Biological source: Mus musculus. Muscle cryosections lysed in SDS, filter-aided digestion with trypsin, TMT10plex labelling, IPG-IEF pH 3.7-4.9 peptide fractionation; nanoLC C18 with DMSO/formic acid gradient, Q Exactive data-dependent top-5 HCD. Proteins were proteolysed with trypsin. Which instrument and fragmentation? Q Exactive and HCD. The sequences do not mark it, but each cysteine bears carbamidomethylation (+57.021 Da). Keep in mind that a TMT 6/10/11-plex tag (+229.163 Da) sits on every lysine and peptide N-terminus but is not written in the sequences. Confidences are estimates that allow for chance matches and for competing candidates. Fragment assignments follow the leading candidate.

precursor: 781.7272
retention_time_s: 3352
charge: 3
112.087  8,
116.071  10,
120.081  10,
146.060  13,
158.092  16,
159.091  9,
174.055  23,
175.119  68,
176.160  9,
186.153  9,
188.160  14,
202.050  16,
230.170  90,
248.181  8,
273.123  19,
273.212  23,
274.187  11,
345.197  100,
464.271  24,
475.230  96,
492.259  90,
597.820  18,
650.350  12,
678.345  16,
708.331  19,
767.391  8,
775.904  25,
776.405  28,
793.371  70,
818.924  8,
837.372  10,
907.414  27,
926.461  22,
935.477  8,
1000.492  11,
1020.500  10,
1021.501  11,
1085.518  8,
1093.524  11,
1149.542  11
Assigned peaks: y1 +R at 175.119, y2 +V at 274.187, y5 +TDW[+31.9898] at 708.331, y6 +E at 837.372, y7++ +K at 597.820, y10++ +NLE at 775.904, b1 +D at 345.197, b3 +FW at 678.345, b4 +D at 793.371, b5 +N at 907.414, b6 +L at 1020.500, b7 +E at 1149.542, b11++ at 926.461, y1-NH3 at 158.092, y3-NH3 at 475.230, y10-NH3++ at 767.391, a2 at 464.271, a3 at 650.350, imm. R-NH3 at 112.087, imm. F at 120.081, imm. W at 159.091, tag ion at 230.170, y10++ iso1 at 776.405, b6 iso1 at 1021.501
Proposed sequence: DFWDNLEKETDW[+31.9898]VR
P(correct): 90%
Alternatives: none close
PTMs: dioxidation on W12
Chemical formula: C100[13C]8H157N23[15N]2O33
Error: +0.6 ppm
Share of listed intensity explained: 72%
Cleavages seen: 11 of 13
Protein match: Apolipoprotein A-I (Apoa1, Q00623)
Taxon: Mus musculus
Measured neutral mass: 2342.160 Da